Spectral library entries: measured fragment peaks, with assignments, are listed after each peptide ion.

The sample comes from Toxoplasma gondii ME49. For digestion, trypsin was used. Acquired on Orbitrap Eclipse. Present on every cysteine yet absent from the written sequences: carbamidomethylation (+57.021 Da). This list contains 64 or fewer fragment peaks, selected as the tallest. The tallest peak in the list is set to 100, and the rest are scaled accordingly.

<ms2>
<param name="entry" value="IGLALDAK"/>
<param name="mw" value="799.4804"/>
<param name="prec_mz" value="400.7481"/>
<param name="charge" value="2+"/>
<masses>72.081 84.044 84.080 86.096 95.130 101.071 110.071 112.086 120.080 129.102 130.086 136.066 136.075 143.118 147.113 157.133 158.092 171.113 173.130 175.119 183.113 185.128 197.128 200.139 201.123 218.150 226.118 229.119 242.150 249.159 250.163 268.166 284.197 294.181 300.155 315.130 325.187 333.177 343.200 345.225 355.235 357.177 371.194 403.880 424.253 428.214 442.274 446.262 506.288 517.298 523.297 524.293 588.356 593.307 630.385 687.404</masses>
<heights>6 3 6 100 1 2 5 2 9 15 4 1 17 9 12 7 2 14 2 7 1 7 3 2 3 22 3 5 12 2 2 2 2 3 8 2 1 11 2 1 2 3 2 1 2 4 3 9 2 14 2 2 1 2 6 25</heights>
<label>"" "" "Imm-K-NH3" "Imm-L/I" "" "" "" "" "" "y1-H2O" "y1-NH3" "" "" "a2" "y1" "internal-LA-CO" "" "b2" "" "" "" "internal-LA" "" "y2-H2O" "y2-NH3" "y2" "" "internal-LD" "internal-GLA" "" "" "" "b3" "" "internal-ALD" "" "" "y3" "" "" "b4" "" "internal-ALDA" "" "" "" "" "y4" "" "y5" "" "" "" "" "y6" "y7"</label>
</ms2>
Confidence in the match: very strong